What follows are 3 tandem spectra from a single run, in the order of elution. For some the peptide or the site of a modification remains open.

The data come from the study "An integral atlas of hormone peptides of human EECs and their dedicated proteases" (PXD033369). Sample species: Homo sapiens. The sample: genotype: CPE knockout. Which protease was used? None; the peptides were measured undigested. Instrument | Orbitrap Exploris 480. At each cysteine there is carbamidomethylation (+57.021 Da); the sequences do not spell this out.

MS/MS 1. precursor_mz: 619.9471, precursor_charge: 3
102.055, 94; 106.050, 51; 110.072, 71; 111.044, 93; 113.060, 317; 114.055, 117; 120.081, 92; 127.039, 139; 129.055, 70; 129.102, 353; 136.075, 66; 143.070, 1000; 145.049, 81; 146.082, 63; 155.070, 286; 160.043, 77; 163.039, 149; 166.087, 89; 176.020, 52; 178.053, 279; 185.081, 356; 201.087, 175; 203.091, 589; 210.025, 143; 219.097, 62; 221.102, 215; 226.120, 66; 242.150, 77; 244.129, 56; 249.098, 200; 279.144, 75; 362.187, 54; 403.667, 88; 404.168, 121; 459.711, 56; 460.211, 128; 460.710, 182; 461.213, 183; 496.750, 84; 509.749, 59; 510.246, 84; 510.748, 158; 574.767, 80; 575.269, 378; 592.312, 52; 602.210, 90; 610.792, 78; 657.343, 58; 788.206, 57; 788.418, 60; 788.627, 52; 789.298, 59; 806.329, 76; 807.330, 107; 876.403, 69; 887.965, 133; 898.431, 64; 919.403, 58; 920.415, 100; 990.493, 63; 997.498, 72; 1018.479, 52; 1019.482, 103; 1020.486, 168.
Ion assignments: none made
Best match: no confident match
Neutral mass: 1856.819 Da

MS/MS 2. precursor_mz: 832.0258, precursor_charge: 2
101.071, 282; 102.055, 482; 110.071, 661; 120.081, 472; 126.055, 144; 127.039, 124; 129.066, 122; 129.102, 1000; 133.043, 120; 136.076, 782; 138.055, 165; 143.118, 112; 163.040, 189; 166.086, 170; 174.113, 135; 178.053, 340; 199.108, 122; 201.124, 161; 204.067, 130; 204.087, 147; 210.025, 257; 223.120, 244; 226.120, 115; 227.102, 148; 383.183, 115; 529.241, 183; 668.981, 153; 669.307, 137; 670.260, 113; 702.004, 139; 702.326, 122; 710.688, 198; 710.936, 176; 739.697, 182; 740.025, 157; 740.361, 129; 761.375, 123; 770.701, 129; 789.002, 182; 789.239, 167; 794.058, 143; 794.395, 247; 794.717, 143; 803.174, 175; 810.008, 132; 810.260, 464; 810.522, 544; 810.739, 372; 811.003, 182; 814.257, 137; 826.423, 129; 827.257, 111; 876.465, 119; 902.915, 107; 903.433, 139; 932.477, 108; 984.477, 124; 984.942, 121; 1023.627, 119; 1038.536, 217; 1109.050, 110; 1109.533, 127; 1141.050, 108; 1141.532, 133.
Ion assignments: none made
Best match: unassigned
Neutral mass: 1662.037 Da

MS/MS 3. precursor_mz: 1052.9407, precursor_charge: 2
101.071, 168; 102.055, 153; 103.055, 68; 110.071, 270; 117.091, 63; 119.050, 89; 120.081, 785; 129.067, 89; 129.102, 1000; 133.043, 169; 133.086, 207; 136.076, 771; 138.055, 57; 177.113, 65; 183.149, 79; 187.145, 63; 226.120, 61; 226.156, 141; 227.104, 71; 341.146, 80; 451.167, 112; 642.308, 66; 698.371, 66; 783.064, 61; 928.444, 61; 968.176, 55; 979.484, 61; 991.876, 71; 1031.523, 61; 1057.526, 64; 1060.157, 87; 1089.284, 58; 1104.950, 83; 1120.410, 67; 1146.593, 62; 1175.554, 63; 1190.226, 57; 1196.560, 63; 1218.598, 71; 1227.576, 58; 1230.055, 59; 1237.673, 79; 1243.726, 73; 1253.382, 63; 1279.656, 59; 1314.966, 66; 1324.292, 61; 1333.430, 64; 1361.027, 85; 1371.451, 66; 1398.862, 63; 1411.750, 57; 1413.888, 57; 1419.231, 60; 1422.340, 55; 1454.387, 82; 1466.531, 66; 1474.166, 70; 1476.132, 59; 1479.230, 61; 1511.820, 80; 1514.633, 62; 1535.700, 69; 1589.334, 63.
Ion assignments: none made
Best match: unassigned
Neutral mass: 2103.867 Da